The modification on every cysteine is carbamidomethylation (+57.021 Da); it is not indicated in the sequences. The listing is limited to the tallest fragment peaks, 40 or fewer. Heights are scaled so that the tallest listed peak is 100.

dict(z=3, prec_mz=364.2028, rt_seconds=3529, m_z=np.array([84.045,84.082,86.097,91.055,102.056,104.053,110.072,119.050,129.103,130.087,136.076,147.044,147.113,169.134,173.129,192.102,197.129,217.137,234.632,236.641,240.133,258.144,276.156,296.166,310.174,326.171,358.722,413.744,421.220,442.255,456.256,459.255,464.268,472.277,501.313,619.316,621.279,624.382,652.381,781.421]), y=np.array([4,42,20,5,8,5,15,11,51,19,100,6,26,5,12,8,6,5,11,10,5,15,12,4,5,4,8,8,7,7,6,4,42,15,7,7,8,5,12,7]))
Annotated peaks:
| m/z | ion |
|---|---|
| 147.11 | y1 |
| 276.16 | y2 |
| 472.28 | y4 |
| 236.64 | y4++ |
| 413.74 | y7++ |
| 464.27 | y8++ |
| 421.22 | b3 |
| 619.32 | b5 |
| 129.10 | y1-H2O |
| 130.09 | y1-NH3 |
| 258.14 | y2-H2O |
| 169.13 | internal PV-CO |
| 197.13 | internal PV |
| 326.17 | internal PVQ[+0.9840] |
| 456.26 | internal TRPT |
| 84.08 | immonium K-NH3 |
| 136.08 | immonium Y |
Sequence: YTRPTPVQ[+0.9840]K (high, 99%)
Modifications: deamidation on Q8
Formula: C49H79N13O15
Calculated mass: 1089.5819 Da
Mass error: +4.3 ppm
Observed mass: 1089.587 Da

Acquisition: Organism: Homo sapiens. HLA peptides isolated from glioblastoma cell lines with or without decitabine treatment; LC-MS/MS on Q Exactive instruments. Experimental condition: material: glioblastoma cell line cells. The fragmentation method was HCD.